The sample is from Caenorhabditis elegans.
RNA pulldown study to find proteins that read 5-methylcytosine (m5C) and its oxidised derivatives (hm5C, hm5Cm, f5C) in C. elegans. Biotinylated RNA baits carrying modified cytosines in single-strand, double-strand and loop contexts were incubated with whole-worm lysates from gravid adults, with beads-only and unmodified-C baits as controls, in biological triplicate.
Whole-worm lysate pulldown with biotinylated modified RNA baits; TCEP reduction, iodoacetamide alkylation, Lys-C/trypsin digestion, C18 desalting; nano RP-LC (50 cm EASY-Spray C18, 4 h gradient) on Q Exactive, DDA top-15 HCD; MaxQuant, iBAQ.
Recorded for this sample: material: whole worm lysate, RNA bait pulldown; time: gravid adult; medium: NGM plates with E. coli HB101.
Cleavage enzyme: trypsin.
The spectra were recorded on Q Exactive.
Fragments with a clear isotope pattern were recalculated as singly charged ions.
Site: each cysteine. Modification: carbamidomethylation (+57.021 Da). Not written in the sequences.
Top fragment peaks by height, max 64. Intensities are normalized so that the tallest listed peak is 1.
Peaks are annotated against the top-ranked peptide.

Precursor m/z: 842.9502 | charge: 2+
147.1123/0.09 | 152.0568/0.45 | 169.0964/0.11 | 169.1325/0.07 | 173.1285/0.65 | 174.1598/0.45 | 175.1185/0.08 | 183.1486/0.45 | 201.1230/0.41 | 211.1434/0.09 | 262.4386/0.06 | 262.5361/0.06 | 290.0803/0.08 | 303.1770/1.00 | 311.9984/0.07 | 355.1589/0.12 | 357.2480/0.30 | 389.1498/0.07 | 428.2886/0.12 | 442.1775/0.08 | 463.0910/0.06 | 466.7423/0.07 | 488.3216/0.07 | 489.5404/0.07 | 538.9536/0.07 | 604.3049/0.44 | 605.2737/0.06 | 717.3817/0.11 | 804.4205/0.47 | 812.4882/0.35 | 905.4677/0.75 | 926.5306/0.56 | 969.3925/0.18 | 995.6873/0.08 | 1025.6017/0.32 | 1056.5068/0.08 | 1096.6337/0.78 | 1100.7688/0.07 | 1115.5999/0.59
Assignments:
  147.11 y1 +K
  357.25 y3 +PI
  428.29 y4 +A
  812.49 y8
  926.53 y9 +N
  1025.60 y10 +V
  1096.63 y11 +A
  201.12 b2 +TV
  173.13 a2
  389.15 int VEC
Top hit: TVECVAVNPISSAPIK [secure, 99%]
Modifications: only the fixed ones
Molecular formula: C73H125N19O24S
Calculated mass: 1683.8866 Da
Share of listed intensity explained: 37%
Organism: Caenorhabditis elegans
Residues whose order the peaks leave open: T1-V2, E3-V5, P9-S12, P14-I15